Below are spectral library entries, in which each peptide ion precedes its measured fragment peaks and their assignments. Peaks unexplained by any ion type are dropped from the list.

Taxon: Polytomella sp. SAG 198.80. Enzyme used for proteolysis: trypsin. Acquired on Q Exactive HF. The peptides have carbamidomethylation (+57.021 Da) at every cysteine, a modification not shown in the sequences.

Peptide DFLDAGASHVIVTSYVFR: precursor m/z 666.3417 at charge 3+
120.081 30 Imm-F
136.075 14 Imm-Y
201.123 10 VT internal
225.098 12 SH internal
229.118 13 LD internal
235.107 176 a2
263.102 75 b2
324.164 21 SHV internal
353.154 12 GASH internal
584.314 24 y4
610.847 29 y10(2+)
671.351 93 y5
753.903 90 y14(2+)
772.394 261 y6
811.416 146 y15(2+)
867.955 163 y16(2+)
871.463 454 y7
984.547 999 y8
1083.619 548 y9
1220.663 176 y10
Assignment confidence: 99%

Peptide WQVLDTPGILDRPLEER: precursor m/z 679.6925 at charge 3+
159.091 87 Imm-W
175.118 31 y1
298.116 68 b2-NH3
304.159 80 y2
315.143 99 b2
400.222 96 y6(2+)
414.211 27 b3
496.273 33 PGILD internal
599.323 52 y10(2+)
639.342 37 y11-NH3(2+)
643.341 116 y5
647.856 260 y11(2+)
689.868 45 y12-NH3(2+)
698.378 999 y12(2+)
746.883 73 y13-H2O(2+)
755.891 316 y13(2+)
799.431 102 y6
803.421 50 y14-H2O(2+)
812.434 609 y14(2+)
861.967 997 y15(2+)
917.485 782 y16-NH3(2+)
925.991 92 y16(2+)
1277.676 170 y11-NH3
Assignment confidence: 99%

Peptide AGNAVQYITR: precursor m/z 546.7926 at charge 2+
136.076 52 Imm-Y
158.092 17 y1-NH3
172.071 12 GN internal
175.119 54 y1
186.087 15 NA internal
228.134 11 VQ internal
243.109 98 b3
259.140 15 y2-NH3
276.166 28 y2
286.151 39 a4
292.127 18 QY internal
314.145 70 b4
342.180 11 GNAV internal
389.250 40 y3
391.198 20 VQY internal
396.186 11 b5-NH3
405.216 29 QYI internal
535.292 14 y4-NH3
552.314 228 y4
663.346 79 y5-NH3
680.371 999 y5
779.440 939 y6
850.475 391 y7
947.489 44 y8-NH3
964.526 94 y8
Assignment confidence: 99%

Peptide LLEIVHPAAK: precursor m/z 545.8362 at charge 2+
110.072 74 Imm-H
129.103 162 y1-H2O
147.113 83 y1
199.181 215 a2
218.150 67 y2
227.176 100 b2
356.221 88 b3
386.241 453 y4
479.261 114 EIVH internal
523.299 202 y5
622.368 271 y6
846.483 500 y8-H2O
864.493 999 y8
Assignment confidence: 99%

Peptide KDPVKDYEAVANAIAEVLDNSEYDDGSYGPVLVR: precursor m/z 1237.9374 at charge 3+
175.118 29 y1
186.087 15 AN internal
197.128 14 PV internal
213.159 13 VL internal
229.115 12 EV internal
244.129 31 b2
257.124 25 ANA internal
299.171 22 NAI internal
300.155 24 EAV internal
314.170 23 IAE internal
370.207 31 ANAI internal
387.269 42 y3
413.239 53 IAEV internal
440.246 58 b4
583.387 60 y5
640.408 136 y6
701.348 408 b13(2+)
793.416 135 b15(2+)
947.522 526 y9
1046.521 226 b9
1062.540 189 y10
1145.566 248 b10
1177.572 652 y11
1340.632 743 y12
1556.725 242 y14
1670.761 558 y15
1785.760 999 y16
Assignment confidence: 99%